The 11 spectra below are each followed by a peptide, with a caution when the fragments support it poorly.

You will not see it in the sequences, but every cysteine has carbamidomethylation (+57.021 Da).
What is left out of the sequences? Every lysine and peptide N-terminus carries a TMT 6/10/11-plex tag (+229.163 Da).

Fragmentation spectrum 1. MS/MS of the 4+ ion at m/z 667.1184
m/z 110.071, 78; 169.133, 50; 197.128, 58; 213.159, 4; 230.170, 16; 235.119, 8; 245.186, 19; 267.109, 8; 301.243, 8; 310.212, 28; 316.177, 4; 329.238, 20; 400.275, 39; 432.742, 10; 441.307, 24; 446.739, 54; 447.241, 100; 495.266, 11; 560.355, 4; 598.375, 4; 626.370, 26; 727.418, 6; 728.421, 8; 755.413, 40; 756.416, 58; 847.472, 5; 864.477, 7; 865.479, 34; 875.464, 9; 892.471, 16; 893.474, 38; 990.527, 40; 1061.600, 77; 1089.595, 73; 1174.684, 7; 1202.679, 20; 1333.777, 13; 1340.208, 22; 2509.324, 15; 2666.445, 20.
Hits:
  QEEEMMAKEEELVKVR, 60%
  anything else, 40%
Fragment assignments:
230.170,tag ion

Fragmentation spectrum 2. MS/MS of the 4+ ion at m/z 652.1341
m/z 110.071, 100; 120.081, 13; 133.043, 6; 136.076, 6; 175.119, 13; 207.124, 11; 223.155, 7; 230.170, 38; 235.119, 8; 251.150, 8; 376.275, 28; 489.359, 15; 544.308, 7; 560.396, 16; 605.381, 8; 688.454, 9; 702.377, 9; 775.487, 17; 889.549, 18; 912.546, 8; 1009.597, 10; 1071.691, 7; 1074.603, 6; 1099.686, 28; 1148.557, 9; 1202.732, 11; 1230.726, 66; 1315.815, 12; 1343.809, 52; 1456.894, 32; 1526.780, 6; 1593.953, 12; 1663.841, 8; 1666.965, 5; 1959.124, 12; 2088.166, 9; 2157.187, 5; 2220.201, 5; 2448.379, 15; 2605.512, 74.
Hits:
  FYKELQAHGADELLKR, 60%
  anything else, 40%
Fragment assignments:
110.071,immonium H
120.081,immonium F
136.076,immonium Y
175.119,y1
230.170,tag ion
2605.512,precursor

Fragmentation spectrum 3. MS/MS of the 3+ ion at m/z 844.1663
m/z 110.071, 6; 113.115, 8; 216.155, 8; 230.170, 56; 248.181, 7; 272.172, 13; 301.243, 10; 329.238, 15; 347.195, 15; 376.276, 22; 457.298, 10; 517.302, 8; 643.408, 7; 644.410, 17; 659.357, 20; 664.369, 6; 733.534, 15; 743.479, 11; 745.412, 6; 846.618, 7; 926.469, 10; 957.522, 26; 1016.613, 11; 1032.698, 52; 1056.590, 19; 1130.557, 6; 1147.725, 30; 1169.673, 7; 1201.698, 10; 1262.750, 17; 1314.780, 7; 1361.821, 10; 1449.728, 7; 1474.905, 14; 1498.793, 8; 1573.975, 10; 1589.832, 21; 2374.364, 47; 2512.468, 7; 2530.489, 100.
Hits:
  KVQSDGQIVLVDDWIK, 85%
  VKQSDGQIVLVDDWIK, 5%
Species: Homo sapiens; Order not shown by the fragments: K1-D5, G6-Q7, V9-I15
Fragment assignments (best match):
230.170,tag ion
376.276,y1
1016.613,b5
1056.590,b6-NH3
1201.698,b7
1314.780,b8
2530.489,precursor

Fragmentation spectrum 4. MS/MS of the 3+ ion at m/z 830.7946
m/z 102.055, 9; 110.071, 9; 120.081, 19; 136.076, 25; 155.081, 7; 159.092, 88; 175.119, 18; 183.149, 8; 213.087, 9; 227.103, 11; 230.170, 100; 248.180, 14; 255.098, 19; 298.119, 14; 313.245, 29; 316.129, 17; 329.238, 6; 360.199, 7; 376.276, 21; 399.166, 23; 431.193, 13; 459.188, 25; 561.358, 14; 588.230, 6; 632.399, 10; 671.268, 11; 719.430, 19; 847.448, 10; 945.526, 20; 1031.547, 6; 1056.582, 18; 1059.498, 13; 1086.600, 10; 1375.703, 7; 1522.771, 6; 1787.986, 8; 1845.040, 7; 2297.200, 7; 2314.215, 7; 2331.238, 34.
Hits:
  AFLASPEYVNLPINGNGKQ, 90%
Species: Homo sapiens; Order not shown by the fragments: A1-L3, P6-E7, Y8-Q19
Fragment assignments:
102.055,immonium E
120.081,immonium F
136.076,immonium Y
230.170,tag ion
561.358,b3
632.399,b4
719.430,b5
945.526,b7
1086.600,y18-H2O^2+

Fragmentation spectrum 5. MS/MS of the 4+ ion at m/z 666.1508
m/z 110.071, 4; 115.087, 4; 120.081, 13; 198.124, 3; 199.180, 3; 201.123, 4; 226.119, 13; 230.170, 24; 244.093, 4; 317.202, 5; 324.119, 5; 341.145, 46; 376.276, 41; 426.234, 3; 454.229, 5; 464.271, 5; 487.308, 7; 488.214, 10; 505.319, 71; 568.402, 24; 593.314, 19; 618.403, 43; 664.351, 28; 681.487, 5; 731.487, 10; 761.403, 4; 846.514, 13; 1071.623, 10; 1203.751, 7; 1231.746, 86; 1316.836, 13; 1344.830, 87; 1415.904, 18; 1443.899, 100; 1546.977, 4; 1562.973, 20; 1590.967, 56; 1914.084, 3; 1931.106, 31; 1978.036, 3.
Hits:
  SFEAPIKLVFPQDLLEK, 99%
Species: Homo sapiens; Order not shown by the fragments: I6-K7, P11-Q12
Fragment assignments:
120.081,immonium F
198.124,int(PQ-CO)
226.119,int(PQ)
230.170,tag ion
244.093,int(QD)
317.202,b1
341.145,int(PQD)
376.276,y1
454.229,int(PQDL)
464.271,b2
487.308,y2-H2O
488.214,int(FPQD)
505.319,y2
568.402,int(PIK)
593.314,b3
618.403,y3
664.351,b4
681.487,int(PIKL)
731.487,y4
761.403,b5
846.514,y5
1071.623,y7
1203.751,a7
1231.746,b7
1316.836,a8
1344.830,b8
1415.904,a9
1443.899,b9
1562.973,a10
1590.967,b10
1914.084,b13-NH3
1931.106,b13

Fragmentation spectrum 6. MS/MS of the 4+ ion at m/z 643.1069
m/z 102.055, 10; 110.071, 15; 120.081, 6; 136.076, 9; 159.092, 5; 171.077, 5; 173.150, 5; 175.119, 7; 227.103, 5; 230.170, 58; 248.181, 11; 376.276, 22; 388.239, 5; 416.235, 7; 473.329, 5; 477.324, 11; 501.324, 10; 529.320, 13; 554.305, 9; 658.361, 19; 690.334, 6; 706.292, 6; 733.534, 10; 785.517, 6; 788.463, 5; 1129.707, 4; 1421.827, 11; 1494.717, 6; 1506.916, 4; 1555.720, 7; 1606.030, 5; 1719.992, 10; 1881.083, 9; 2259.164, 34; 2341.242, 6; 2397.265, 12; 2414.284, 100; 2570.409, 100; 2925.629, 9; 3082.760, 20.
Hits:
  DMDDEESWIKEKK, 90%
Species: Homo sapiens; Order not shown by the fragments: D1-D4, S7-E11
Fragment assignments:
102.055,immonium E
159.092,immonium W
230.170,tag ion
376.276,y1
706.292,b4
733.534,y2
1606.030,y7

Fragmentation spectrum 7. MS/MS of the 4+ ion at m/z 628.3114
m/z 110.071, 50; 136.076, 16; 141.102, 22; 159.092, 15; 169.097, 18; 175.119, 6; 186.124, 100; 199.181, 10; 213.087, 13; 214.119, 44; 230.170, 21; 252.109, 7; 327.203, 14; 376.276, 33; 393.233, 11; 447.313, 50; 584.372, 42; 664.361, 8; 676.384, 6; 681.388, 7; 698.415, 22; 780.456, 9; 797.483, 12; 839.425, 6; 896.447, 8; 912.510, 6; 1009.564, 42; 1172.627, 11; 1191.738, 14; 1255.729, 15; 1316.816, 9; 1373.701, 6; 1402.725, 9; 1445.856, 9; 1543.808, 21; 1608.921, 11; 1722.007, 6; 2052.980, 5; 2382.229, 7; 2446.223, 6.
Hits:
  YPM[Oxidation]EHGIVKDWNDM[Oxidation]ER, 60%
  anything else, 40%
Fragment assignments:
110.071,immonium H
136.076,immonium Y
159.092,immonium W
175.119,y1
230.170,tag ion
393.233,b1
839.425,b5-CH4SO
896.447,b6-CH4SO
1373.701,y9-CH4SO
1543.808,y11-CH4SO

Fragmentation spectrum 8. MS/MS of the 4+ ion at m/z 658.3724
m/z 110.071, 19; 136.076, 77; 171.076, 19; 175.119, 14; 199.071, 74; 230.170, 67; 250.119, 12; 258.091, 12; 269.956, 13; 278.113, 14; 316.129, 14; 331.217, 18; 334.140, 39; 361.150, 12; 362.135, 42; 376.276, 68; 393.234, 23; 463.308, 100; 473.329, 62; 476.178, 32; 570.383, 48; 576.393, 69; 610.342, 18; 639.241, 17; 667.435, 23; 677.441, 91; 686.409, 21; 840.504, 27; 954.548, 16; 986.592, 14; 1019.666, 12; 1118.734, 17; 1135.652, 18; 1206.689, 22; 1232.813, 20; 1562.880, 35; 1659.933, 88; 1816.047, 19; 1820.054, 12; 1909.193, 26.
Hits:
  YPPVTPSPPCQSKYPPK, 90%
Species: Homo sapiens; Order not shown by the fragments: P2-V4, T5-S7, P9-Y14
Fragment assignments:
136.076,immonium Y
230.170,tag ion
376.276,y1
393.234,b1
473.329,y2
570.383,y3
686.409,b4
1562.880,y9
1659.933,y10

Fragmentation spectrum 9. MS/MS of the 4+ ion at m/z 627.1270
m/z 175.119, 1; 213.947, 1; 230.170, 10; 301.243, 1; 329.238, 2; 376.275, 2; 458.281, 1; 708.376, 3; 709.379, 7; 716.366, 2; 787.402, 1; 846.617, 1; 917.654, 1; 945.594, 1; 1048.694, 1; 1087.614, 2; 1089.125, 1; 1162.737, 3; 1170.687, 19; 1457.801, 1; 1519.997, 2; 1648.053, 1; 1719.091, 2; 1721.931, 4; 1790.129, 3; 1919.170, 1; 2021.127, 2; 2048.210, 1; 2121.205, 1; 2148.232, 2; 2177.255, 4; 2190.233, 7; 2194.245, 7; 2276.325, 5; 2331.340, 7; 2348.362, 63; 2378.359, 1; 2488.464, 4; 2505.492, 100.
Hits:
  VEEEAAQKNMALKK, 90%
Species: Homo sapiens; Order not shown by the fragments: L12-K13
Fragment assignments:
230.170,tag ion
301.243,a1
329.238,b1
376.275,y1
458.281,b2
716.366,b4
787.402,b5
846.617,y3
917.654,y4
1048.694,y5
1089.125,y13^2+
1162.737,y6
1457.801,b9
1519.997,y7
1648.053,y8
1719.091,y9
1790.129,y10
1919.170,y11
2048.210,y12
2177.255,y13
2505.492,precursor

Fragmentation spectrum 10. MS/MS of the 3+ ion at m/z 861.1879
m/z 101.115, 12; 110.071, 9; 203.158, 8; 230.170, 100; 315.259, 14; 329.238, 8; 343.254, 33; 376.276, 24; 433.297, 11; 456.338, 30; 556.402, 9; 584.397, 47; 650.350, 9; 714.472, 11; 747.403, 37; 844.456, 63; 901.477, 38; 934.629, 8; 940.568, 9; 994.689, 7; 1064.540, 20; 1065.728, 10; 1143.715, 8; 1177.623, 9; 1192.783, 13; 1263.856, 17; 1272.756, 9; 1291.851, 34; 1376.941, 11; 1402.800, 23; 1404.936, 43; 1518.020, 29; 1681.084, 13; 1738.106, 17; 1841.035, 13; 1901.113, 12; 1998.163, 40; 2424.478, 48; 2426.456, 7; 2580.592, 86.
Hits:
  LLQPPKGVLLYGPPGCGK, 99%
Species: Homo sapiens; Order not shown by the fragments: P5-G7, G15-C16
Fragment assignments:
230.170,tag ion
315.259,a1
343.254,b1
376.276,y1
433.297,y2
456.338,b2
556.402,a3
584.397,b3
650.350,y4
747.403,y5
844.456,y6
901.477,y7
1064.540,y8
1177.623,y9
1192.783,b7
1263.856,a8
1291.851,b8
1376.941,a9
1404.936,b9
1518.020,b10
1681.084,b11
1738.106,b12
1901.113,y14
1998.163,y15

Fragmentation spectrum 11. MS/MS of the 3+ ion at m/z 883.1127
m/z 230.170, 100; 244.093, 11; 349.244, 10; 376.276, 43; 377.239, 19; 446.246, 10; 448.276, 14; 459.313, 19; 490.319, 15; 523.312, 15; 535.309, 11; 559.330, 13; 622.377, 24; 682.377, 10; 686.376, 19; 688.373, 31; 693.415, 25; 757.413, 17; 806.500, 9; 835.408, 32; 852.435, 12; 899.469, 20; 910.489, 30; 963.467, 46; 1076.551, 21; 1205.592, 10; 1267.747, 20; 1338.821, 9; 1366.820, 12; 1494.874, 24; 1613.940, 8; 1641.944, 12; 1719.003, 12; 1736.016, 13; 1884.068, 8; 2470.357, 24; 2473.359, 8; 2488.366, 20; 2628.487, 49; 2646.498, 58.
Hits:
  TDLEM[Oxidation]QIESLNEELAYM[Oxidation]K, 99%
Order not shown by the fragments: T1-D2, S9-L14
Fragment assignments:
230.170,tag ion
376.276,y1
446.246,b2
459.313,y2-CH4SO
523.312,y2
559.330,b3
622.377,y3-CH4SO
686.376,y3
688.373,b4
693.415,y4-CH4SO
757.413,y4
806.500,y5-CH4SO
835.408,b5
899.469,b6-CH4SO
963.467,b6
1076.551,b7
1205.592,b8

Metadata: This one is from Homo sapiens. Digestion enzyme: trypsin. Acquisition instrument: Q Exactive HF-X. Where isotope peaks gave a fragment's charge, it was converted to its singly charged m/z.